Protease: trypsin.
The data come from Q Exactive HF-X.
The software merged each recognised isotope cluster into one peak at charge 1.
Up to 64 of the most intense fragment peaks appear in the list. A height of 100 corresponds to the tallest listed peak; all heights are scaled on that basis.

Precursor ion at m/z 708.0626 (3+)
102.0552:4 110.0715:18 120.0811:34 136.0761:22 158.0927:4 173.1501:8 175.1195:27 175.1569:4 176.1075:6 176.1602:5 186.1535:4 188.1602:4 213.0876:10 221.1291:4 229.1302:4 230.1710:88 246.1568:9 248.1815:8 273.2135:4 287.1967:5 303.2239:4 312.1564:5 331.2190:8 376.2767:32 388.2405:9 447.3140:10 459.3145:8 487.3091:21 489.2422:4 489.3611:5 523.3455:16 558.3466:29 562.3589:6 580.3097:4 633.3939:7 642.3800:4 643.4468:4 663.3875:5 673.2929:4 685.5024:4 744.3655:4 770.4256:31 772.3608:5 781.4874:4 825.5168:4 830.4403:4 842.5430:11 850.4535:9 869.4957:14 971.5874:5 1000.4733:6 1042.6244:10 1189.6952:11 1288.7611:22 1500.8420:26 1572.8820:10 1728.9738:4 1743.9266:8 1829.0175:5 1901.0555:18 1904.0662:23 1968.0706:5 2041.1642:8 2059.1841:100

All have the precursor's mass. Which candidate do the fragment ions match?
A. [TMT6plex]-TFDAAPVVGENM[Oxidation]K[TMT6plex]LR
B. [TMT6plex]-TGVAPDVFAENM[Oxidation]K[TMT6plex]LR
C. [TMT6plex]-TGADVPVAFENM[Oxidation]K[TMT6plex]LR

B; [TMT6plex]-TGVAPDVFAENM[Oxidation]K[TMT6plex]LR. Tally of matched b and y ions: 2 for A, 7 for B and 5 for C.

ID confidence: 0.99
Assignments: tag ion (230.1710), imm. F (120.0811), b(6) (770.4256), b(4) (558.3466), y(1) (175.1195), y(11)-CH4SO (1500.8420), y(9)-CH4SO (1288.7611), b(3) (487.3091), b(7) (869.4957), y(8)-CH4SO (1189.6952), y(5)-CH4SO (842.5430), y(7)-CH4SO (1042.6244), b(2) (388.2405), a(3) (459.3145), b(1) (331.2190), internal PDV (312.1564), y(6)-CH4SO (971.5874), y(1)-NH3 (158.0927), imm. E (102.0552), a(1) (303.2239)